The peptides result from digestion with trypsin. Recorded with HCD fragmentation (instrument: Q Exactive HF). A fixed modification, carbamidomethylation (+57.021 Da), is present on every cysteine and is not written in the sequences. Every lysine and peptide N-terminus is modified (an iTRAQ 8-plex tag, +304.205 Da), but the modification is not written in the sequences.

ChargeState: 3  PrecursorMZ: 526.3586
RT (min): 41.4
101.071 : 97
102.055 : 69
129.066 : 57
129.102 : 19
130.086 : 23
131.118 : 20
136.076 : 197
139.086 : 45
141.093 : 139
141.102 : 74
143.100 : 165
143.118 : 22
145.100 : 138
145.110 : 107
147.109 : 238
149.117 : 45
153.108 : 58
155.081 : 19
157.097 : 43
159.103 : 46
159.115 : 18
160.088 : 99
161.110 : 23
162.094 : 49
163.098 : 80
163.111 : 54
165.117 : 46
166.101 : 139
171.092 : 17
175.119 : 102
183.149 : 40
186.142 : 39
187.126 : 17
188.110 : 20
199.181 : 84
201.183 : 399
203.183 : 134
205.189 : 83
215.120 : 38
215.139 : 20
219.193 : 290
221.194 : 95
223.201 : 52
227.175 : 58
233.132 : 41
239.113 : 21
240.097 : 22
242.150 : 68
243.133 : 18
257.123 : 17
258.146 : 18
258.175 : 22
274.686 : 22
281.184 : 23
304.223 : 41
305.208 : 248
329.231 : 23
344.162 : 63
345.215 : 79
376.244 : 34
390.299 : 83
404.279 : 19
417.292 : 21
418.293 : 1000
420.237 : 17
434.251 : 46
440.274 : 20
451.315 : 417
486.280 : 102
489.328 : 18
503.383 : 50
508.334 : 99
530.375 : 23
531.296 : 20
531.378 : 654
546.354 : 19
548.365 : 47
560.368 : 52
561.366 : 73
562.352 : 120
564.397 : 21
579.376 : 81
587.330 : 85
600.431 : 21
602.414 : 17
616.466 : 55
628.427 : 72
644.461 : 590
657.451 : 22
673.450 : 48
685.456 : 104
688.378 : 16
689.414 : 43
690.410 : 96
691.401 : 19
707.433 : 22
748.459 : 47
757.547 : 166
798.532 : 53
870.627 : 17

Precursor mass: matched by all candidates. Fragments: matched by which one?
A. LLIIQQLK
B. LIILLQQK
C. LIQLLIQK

It is B, LIILLQQK. b and y ions matched in the spectrum: 6 for A, 8 for B and 4 for C.

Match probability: 0.99
Assigned peaks: {"Imm-Q": 101.071, "a1": 390.299, "b1": 418.293, "y1": 451.315, "a2": 503.383, "b2": 531.378, "y2-H2O": 561.366, "y2-NH3": 562.352, "y2": 579.376, "a3": 616.466, "b3": 644.461, "y3-NH3": 690.410, "y3": 707.433, "b4": 757.547, "b5": 870.627}